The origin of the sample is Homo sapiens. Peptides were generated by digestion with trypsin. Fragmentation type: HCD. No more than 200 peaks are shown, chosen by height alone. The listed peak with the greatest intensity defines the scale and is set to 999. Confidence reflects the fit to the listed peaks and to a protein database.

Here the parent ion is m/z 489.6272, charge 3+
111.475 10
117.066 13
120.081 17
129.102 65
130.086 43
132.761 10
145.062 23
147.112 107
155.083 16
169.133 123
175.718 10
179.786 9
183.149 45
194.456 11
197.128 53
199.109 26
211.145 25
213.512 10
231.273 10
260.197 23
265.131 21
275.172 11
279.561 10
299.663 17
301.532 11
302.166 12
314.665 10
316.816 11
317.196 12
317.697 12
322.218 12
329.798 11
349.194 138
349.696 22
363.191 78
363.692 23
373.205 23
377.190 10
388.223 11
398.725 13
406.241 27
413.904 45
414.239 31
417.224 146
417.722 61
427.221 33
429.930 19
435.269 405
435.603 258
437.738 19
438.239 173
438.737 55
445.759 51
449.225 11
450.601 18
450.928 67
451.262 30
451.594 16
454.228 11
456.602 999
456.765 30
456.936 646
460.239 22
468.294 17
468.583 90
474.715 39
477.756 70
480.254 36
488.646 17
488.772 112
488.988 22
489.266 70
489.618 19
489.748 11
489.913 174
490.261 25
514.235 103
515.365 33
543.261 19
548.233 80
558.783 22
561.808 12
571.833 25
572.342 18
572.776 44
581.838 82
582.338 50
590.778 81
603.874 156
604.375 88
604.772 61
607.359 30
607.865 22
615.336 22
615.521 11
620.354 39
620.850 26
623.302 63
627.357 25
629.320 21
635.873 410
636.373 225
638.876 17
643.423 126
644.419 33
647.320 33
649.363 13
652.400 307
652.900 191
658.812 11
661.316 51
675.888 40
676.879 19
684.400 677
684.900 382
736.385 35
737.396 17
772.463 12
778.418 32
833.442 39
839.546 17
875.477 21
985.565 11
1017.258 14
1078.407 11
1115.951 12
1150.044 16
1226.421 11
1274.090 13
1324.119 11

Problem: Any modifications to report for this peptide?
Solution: Yes, the peptide is modified: oxidation on M6.

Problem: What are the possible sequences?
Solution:
1) VPGARM(ox)PVQIRVK: 0.99

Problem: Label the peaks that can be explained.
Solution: 456.602 [y12(3+)]; 684.400 [y12(2+)]; 456.936 [y12(3+) M+1]; 635.873 [y11(2+)]; 684.900 [y12(2+) M+1]; 652.400 [y12-64(2+)]; 636.373 [y11(2+) M+1]; 652.900 [y12-64(2+) M+1]; 603.874 [y11-64(2+)]; 643.423 [y5]; 169.133 [a2]; 147.112 [y1]; 604.375 [y11-64(2+) M+1]; 363.191 [b7(2+)]; 129.102 [y1-18]; 197.128 [b2]; 130.086 [y1-17]; 675.888 [y12-17(2+)]; 515.365 [y4]; 607.359 [y10(2+)]; 627.357 [y11-17(2+)]; 363.692 [b7(2+) M+1]; 607.865 [y10(2+) M+1]; 839.546 [y7]; 468.294 [precursor-64(3+)]; 322.218 [y5(2+)]; 314.665 [b6(2+)]